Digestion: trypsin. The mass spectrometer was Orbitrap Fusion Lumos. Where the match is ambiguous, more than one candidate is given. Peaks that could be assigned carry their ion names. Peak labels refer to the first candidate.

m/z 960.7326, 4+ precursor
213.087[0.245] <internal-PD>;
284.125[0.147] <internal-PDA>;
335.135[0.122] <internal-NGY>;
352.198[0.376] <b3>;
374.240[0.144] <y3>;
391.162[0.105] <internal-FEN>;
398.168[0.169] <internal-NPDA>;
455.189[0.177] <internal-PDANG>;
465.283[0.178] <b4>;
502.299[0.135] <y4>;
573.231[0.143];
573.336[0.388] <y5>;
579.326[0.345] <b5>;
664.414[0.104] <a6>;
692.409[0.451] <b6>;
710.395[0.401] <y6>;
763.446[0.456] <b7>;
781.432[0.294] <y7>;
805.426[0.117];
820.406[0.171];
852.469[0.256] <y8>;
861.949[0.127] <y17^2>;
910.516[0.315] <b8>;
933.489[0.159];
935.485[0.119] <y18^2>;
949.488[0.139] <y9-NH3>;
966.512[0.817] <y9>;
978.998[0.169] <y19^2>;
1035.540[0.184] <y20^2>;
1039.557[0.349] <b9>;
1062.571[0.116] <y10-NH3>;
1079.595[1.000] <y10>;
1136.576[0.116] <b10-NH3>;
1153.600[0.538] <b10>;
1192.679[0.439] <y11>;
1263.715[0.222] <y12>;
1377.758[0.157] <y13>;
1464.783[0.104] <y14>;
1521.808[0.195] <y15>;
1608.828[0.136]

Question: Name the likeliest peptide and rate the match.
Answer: LTHINIAFENPDANGYLSFNSGSNAIINAAHAQNIK
Probability: 99%

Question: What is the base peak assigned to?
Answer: m/z 1079.595, ion y10, the last 10 residues (INAAHAQNIK), charge 1+.